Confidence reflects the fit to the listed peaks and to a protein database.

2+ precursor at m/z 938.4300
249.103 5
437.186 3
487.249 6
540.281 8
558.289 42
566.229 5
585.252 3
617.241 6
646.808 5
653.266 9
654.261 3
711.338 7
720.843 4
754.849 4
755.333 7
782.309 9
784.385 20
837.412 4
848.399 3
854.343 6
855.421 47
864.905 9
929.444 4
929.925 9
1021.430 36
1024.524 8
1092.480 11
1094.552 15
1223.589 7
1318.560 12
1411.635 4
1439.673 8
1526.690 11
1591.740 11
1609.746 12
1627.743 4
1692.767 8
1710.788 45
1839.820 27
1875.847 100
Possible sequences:
1. KAEGTAPEAPAAESESTTE (prob. 99%)
Chemical formula: C76H122N20O35
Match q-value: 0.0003
Organism: Flavobacterium johnsoniae
Neutral mass: 1874.845 Da
Cleavage: one end was not made by the enzyme
Ions assigned: 437.19 is y4, 566.23 is y5 +E, 653.27 is y6 +S, 782.31 is y7 +E, 1021.43 is y10 +PAA, 1092.48 is y11 +A, 1318.56 is y13 +PE, 487.25 is b5, 558.29 is b6 +A, 784.39 is b8 +PE, 855.42 is b9 +A, 1094.55 is b12 +PAA, 1223.59 is b13 +E, 1439.67 is b15 +SE, 1526.69 is b16 +S, 1627.74 is b17 +T, 864.91 is b18^2+ +T, 540.28 is b6-18, 837.41 is b9-18, 646.81 is b14-18^2+, 711.34 is b15-18^2+, 754.85 is b16-18^2+, 755.33 is b16-17^2+, 1609.75 is b17-18, 1710.79 is b18-18, 929.93 is precursor-17^2+, 1875.85 is precursor, 585.25 is int PAAESE

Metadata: Sample from Flavobacterium johnsoniae. The proteins were cleaved with trypsin. The mass spectrometer used for acquisition was timsTOF Pro.